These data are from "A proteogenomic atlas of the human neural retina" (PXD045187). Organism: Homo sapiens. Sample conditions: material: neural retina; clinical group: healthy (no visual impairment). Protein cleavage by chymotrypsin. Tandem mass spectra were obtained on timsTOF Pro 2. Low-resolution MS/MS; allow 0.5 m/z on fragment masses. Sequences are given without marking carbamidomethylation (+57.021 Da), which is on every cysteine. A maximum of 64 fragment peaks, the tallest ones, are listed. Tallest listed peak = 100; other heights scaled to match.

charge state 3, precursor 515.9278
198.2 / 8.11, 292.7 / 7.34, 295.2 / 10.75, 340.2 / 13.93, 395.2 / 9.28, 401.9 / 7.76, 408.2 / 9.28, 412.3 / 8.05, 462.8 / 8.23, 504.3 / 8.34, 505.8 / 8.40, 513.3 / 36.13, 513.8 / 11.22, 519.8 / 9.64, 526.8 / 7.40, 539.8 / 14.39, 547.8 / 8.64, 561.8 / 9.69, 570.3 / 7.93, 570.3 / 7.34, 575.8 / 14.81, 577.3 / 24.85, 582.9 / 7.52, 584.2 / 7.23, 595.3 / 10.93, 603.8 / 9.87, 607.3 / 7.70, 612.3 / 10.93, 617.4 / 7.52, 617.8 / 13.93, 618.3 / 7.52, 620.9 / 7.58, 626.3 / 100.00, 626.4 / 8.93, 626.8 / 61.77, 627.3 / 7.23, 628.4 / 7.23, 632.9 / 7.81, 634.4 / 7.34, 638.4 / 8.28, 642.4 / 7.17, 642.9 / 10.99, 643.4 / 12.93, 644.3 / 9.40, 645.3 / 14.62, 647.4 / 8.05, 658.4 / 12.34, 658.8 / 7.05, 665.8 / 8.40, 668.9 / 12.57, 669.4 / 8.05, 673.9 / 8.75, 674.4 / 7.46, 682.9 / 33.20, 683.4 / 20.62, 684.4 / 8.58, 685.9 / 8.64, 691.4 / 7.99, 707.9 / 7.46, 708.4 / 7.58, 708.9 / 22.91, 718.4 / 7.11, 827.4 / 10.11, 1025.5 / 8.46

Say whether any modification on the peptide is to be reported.
Yes. To be listed: oxidation on M4.

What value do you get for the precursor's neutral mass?
First m/z − 1.00728, then × 3: 1544.762 Da.

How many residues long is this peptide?
Number of residues: 13.

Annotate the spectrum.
{"y2 +LY": 295.2, "b5": 584.2, "b5++": 292.7, "b8++ +KVL": 462.8, "b9 +T": 1025.5, "b10++ +P": 561.8, "b11++ +E": 626.3, "b12++ +L": 682.9, "b11-H2O++": 617.4, "b12-H2O++": 673.9, "b9++ or b4": 513.3}

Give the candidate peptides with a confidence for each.
NNHM[Oxidation]AKVLTPELY
Estimated confidence: 0.98
Could also be: n/a

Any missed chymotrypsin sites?
2: after L8 and L12.

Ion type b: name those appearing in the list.
b5, b8, b9, b10, b11 and b12.

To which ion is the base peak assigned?
m/z 626.3: b11++, the first 11 residues (NNHMAKVLTPE), charge 2+.